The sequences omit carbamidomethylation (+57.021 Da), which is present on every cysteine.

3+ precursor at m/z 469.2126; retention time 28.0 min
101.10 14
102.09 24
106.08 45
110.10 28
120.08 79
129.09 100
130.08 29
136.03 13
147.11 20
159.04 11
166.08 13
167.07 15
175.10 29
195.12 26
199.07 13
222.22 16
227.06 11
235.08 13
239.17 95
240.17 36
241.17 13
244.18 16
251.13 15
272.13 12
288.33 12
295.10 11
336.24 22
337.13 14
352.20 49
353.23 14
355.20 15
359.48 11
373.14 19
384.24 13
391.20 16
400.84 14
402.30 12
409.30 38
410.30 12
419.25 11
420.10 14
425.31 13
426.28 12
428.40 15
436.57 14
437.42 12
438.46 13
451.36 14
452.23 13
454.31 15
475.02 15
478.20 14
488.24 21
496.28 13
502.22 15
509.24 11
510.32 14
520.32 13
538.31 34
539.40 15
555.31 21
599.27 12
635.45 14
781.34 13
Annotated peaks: 239.17 = b2, 120.08 = imm F, 352.20 = b3, 106.08 = y1, 409.30 = b4, 538.31 = b5, 110.10 = imm H, 391.20 = b7^2+ or b4-H2O, 539.40 = b5 isotope, 510.32 = a5, 353.23 = b3 isotope, 781.34 = b7, 496.28 = y4, 410.30 = b4 isotope
Interpretation: THLGEQDEKDFS
Probability: 99%
Modified residues: none; Formula: C59H88N16O24; Calculated monoisotopic mass: 1404.6157 Da; Error: +0.2 ppm; Cleavages seen: 7 of 11; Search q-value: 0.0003; Residues the ladder does not order: T1-H2, Q6-D7, K9-F11

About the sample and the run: The sample derives from Mus musculus. The sample was digested using trypsin. MS2 resolution: low (0.5 m/z tolerance).